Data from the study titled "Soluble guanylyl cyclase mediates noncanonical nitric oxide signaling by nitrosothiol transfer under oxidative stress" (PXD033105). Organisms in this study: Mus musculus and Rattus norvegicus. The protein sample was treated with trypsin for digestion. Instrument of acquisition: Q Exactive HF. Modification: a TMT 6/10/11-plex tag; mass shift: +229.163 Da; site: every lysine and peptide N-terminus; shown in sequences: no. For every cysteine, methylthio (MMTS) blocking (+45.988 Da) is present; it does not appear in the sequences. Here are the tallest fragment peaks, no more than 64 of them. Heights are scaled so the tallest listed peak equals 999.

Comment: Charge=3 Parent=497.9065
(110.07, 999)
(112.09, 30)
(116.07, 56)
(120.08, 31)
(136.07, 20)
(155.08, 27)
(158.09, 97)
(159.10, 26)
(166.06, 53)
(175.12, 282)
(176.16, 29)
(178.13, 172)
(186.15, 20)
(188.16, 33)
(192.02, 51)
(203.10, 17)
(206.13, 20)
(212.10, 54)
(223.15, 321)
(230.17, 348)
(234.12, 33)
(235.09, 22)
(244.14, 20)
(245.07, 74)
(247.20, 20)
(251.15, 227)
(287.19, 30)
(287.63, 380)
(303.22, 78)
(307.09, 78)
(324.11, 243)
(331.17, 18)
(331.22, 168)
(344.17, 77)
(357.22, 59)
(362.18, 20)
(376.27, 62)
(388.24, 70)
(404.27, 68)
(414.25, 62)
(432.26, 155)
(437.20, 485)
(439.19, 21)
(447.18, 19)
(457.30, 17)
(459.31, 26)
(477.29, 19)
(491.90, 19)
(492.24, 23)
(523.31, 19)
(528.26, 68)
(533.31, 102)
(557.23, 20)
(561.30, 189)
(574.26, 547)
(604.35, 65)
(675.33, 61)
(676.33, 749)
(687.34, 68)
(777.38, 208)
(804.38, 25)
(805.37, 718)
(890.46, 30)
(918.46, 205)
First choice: TTEDEIHICR
Est. probability: 0.75
Lower-ranked matches: TTEDELHICR (prob. 0.25)
Precursor neutral mass: 1490.698 Da
Peaks accounted for, taking the likeliest candidate:
110.07 → imm H
112.09 → imm R-NH3
158.09 → y1-NH3
175.12 → y1
223.15 → int IH-CO
230.17 → intact tag
245.07 → int ED
251.15 → int IH
287.63 → y4^2+
303.22 → a1
307.09 → y2-NH3
324.11 → y2
331.22 → b1
344.17 → y5^2+
404.27 → a2
414.25 → b2-H2O
432.26 → b2
437.20 → y3
491.90 → p-H2O^3+
492.24 → p-H2O^3+ 13C
528.26 → b7^2+
533.31 → a3
557.23 → y4-NH3
561.30 → b3
574.26 → y4
676.33 → b4
687.34 → y5
777.38 → a5
805.37 → b5
890.46 → a6
918.46 → b6